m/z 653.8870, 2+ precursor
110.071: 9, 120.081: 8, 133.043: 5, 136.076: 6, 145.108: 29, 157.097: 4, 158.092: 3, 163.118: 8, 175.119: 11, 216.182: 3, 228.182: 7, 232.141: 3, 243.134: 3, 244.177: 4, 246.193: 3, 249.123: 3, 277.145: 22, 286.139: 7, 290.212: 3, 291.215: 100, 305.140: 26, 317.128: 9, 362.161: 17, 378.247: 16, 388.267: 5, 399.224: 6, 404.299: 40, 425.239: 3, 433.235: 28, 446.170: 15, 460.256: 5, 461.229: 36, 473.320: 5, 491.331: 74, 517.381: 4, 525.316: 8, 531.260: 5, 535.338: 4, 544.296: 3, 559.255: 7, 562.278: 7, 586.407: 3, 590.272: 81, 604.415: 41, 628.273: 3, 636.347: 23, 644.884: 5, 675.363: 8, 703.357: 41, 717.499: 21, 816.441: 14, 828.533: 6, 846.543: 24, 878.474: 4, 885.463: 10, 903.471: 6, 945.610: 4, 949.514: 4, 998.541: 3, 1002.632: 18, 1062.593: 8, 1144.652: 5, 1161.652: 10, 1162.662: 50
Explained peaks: C(cam) immonium = 133.043 | cleaved tag = 145.108 | int. GV = 157.097 | int. EI = 243.134 | a1 = 277.145 | int. GVE = 286.139 | y1 = 291.215 | b1 = 305.140 | b2 = 362.161 | int. GVEI = 399.224 | y2 = 404.299 | a3 = 433.235 | b3 = 461.229 | y3-H2O = 473.320 | y3 = 491.331 | a4 = 562.278 | y4-H2O = 586.407 | b4 = 590.272 | y4 = 604.415 | precursor-H2O++ = 644.884 | a5 = 675.363 | b5 = 703.357 | y5 = 717.499 | b6 = 816.441 | y6-H2O = 828.533 | y6 = 846.543 | b7-H2O = 885.463 | b7 = 903.471 | y7 = 945.610 | b8-H2O = 998.541 | y8 = 1002.632
ID: (itraq4)-C(cam)GVEIISLK(itraq4) (confidence 99%)
Mods: an iTRAQ 4-plex tag on the N-terminus, carbamidomethylation on C1 and an iTRAQ 4-plex tag on K9 | Molecular formula: C52[13C]6H103N13[15N]2O16S | Matched intensity: 73% | From protein: Long-chain-fatty-acid--CoA ligase 1 (Acsl1, P41216) | Protein positions: 242-250 | Species: Mus musculus

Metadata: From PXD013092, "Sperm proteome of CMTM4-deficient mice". The sample derives from Mus musculus. Conditions of this sample: material: sperm; itraq mix: Cmtm4 knockout and wild type. Digestion of the proteins employed trypsin. Instrument = Q Exactive.